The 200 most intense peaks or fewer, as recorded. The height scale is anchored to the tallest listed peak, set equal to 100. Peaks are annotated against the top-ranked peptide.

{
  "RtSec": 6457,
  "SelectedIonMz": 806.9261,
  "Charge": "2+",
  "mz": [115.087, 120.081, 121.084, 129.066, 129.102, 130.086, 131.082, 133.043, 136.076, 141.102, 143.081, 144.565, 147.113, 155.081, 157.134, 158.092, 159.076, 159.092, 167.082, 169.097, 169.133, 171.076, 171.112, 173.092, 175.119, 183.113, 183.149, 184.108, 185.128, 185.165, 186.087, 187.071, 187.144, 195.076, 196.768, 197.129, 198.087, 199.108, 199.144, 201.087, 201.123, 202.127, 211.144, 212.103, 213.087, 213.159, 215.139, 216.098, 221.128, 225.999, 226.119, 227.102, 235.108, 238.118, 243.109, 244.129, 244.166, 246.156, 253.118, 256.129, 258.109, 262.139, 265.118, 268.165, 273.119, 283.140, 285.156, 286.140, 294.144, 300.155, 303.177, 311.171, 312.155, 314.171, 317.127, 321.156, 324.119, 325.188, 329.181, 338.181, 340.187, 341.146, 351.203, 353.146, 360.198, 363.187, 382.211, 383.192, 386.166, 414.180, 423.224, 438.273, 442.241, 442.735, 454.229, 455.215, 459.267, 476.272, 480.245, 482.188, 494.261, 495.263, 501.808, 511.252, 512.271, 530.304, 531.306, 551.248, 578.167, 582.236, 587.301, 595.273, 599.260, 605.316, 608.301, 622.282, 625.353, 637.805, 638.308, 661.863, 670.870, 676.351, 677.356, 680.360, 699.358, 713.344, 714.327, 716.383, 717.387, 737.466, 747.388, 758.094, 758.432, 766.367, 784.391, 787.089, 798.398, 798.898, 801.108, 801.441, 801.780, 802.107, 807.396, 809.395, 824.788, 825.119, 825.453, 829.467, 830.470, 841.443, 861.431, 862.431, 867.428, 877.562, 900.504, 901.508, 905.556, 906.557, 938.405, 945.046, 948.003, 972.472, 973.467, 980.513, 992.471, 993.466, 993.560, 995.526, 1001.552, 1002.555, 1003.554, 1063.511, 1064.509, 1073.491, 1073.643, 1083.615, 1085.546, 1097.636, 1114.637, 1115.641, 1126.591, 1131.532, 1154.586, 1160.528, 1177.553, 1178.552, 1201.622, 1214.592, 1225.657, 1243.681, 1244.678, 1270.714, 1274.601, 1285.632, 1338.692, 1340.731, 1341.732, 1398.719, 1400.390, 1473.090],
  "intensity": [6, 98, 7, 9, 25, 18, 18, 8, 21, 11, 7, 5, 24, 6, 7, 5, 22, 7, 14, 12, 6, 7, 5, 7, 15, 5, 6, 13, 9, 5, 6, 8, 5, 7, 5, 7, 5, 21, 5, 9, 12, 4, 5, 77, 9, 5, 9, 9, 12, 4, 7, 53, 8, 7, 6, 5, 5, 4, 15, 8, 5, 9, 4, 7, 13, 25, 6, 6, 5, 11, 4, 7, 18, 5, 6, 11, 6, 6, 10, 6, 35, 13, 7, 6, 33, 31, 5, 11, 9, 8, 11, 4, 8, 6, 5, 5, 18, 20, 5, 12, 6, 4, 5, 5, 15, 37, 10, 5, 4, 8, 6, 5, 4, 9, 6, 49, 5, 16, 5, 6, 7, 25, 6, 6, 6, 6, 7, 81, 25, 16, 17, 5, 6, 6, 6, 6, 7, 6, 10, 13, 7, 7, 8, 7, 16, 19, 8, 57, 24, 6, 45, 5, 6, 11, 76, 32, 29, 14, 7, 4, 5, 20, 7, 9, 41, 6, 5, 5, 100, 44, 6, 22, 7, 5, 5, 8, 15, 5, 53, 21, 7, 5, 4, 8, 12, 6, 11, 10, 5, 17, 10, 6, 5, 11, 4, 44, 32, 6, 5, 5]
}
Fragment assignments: y_1 +R = 175.119; y_2 +Q = 303.177; y_3 +G = 360.198; y_4 +V = 459.267; y_5 +A = 530.304; y_6 +W = 716.383; y_7 +I = 829.467; y_8 +A = 900.504; y_9 +T = 1001.552; y_10 +L = 1114.637; y_11 +E = 1243.681; y_12 +P = 1340.731; y_12^2+ = 670.870; b_2 +SA = 159.076; b_3 +N = 273.119; b_7 = 713.344; b_11 = 1154.586; y_1-NH3 = 158.092; y_4-NH3 = 442.241; y_6-NH3 = 699.358; y_11-H2O = 1225.657; y_12-H2O^2+ = 661.863; b_4-NH3 = 353.146; b_5-NH3 = 482.188; b_6-NH3 = 595.273; b_8-H2O = 766.367; a_2 = 131.082; a_11 = 1126.591; int. ANP = 283.140; int. VGQ = 285.156; int. PEL = 340.187; int. NPE = 341.146; int. NPEL = 454.229; int. PELTA = 512.271; int. PELTAI = 625.353; immonium W = 159.092; y_5 M+1 = 531.306; y_6 M+1 = 717.387; y_7 M+1 = 830.470; y_8 M+1 = 901.508; y_9 M+1 = 1002.555; y_9 M+2 = 1003.554; y_10 M+1 = 1115.641; y_11 M+1 = 1244.678; y_12 M+1 = 1341.732
Rank 1: SANPELTAIWAVGQR (confidence 99%)
Mods: none
Molecular formula: C71H113N21O22
Calculated monoisotopic mass: 1611.8369 Da
Mass error: +0.5 ppm
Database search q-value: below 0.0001
Protein match: Tripartite motif-containing protein 54 (LOC127365736, A0A8P4K454)
Measured neutral mass: 1611.838 Da

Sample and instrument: Species sampled: Dicentrarchus labrax. The sample: material: liver; time: 85 days of feeding. The peptides result from digestion with trypsin. Instrument | Q Exactive.